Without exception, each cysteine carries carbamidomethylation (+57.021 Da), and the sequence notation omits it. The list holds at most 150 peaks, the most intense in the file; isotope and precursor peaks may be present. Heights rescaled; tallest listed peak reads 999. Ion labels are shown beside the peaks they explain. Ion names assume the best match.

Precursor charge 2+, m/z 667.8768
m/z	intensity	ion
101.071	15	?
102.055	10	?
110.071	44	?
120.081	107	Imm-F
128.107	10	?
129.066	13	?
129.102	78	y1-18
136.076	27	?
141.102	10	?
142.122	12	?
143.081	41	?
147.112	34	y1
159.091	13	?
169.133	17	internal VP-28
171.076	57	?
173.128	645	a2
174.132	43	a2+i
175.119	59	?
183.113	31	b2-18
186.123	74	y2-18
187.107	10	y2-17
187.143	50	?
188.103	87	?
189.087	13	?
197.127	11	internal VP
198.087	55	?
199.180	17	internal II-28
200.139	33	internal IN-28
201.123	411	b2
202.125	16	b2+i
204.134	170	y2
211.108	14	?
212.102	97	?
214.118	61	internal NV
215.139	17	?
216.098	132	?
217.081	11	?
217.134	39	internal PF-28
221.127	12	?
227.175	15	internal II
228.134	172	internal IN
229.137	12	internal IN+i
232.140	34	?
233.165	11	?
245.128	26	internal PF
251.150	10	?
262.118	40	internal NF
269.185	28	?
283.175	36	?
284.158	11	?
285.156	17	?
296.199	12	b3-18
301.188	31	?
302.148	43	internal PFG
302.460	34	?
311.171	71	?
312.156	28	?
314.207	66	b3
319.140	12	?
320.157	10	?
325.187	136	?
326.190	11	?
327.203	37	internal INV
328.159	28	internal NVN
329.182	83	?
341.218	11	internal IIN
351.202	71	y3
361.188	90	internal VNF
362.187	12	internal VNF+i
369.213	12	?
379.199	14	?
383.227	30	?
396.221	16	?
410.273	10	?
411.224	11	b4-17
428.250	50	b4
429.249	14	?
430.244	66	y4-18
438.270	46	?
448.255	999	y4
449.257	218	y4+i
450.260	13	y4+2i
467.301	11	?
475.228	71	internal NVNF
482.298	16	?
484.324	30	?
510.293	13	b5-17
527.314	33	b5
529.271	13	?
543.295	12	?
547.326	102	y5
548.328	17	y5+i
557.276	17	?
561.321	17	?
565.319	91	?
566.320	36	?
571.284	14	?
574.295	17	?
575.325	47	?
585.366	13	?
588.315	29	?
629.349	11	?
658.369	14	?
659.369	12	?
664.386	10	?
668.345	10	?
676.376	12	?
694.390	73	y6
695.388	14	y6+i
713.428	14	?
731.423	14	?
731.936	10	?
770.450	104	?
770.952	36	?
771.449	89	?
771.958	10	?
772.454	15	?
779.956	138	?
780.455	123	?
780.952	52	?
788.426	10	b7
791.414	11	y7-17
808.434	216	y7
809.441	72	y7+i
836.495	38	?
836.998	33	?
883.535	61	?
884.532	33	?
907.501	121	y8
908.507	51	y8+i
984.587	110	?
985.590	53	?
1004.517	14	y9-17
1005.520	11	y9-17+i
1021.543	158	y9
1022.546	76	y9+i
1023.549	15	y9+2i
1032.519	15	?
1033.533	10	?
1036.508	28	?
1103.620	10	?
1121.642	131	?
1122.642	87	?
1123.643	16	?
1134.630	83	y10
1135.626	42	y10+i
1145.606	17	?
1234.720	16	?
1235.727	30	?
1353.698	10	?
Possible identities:
1) SIINVNFVPFGK | 99%
Precursor error: -0.3 ppm | Backbone bonds with an ion: 10 of 11 | Order not fixed by the main ion series: S1-I2
Probably mixed in: NTLLPNILHTIGQTPLVR/3 at m/z 667.39, with 175.119 is y1, 216.098 is b2, 329.182 is b3, 484.324 is y4, 585.366 is y5, 713.428 is y6, 770.450 is y7, 883.535 is y8, 984.587 is y9, 1121.642 is y10, 1234.720 is y11

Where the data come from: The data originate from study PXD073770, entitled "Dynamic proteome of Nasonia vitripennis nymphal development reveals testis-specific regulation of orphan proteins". Organism of origin: Nasonia vitripennis. The sample was digested using trypsin. The peptides were measured on Q Exactive HF.